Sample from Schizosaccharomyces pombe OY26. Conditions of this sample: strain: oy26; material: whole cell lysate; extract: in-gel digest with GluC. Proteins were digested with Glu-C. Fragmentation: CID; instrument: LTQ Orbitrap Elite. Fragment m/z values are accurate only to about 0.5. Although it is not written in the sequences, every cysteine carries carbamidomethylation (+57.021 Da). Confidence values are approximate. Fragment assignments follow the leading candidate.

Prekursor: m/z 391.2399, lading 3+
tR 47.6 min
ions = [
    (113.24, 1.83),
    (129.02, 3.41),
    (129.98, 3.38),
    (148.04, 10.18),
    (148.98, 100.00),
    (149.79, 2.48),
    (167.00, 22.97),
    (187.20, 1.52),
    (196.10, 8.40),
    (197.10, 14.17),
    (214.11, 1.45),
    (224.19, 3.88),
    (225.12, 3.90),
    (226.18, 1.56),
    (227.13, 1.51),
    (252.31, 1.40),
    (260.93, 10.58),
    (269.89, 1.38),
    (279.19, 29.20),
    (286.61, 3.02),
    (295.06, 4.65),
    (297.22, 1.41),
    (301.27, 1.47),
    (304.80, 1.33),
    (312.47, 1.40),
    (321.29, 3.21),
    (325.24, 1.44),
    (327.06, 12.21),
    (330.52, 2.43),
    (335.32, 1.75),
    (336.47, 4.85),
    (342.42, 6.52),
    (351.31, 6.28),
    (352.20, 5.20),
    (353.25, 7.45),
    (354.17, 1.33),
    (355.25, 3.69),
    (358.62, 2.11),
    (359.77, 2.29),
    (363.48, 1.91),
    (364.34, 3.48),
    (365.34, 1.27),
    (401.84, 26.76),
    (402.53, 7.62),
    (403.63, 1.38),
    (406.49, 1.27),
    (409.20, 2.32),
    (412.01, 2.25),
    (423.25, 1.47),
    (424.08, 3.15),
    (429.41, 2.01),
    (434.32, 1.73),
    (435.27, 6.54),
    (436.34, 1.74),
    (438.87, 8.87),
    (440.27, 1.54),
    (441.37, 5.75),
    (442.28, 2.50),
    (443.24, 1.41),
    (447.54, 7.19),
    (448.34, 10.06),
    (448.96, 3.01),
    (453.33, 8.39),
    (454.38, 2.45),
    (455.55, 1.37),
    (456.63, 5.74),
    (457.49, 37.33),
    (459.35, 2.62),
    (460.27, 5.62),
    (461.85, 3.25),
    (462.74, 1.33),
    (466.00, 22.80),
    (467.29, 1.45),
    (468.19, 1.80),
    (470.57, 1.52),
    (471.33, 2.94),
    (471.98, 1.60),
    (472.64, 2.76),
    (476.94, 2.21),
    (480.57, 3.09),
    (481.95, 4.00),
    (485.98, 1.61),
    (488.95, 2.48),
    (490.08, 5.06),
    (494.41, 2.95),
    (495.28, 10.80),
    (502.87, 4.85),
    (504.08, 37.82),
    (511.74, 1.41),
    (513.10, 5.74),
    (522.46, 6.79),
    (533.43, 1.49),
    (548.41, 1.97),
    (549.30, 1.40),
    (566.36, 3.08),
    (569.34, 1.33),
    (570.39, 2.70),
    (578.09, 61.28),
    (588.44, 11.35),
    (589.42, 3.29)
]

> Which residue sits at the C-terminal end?
Glutamate, symbol E.

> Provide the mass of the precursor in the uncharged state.
It comes to 1170.698 Da, via (m/z − 1.00728) × 3.

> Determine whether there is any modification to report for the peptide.
None to report.

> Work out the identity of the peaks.
148.04  y1
260.93  y2
460.27  y4
588.44  y5
197.10  y5 3+
401.84  y7 2+
466.00  y8 2+
471.33  b4
453.33  b4-H2O
504.08  b9-H2O 2+
454.38  b4-H2O 13C
589.42  y5 13C

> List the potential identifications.
1) QIQTIKKALE (99%)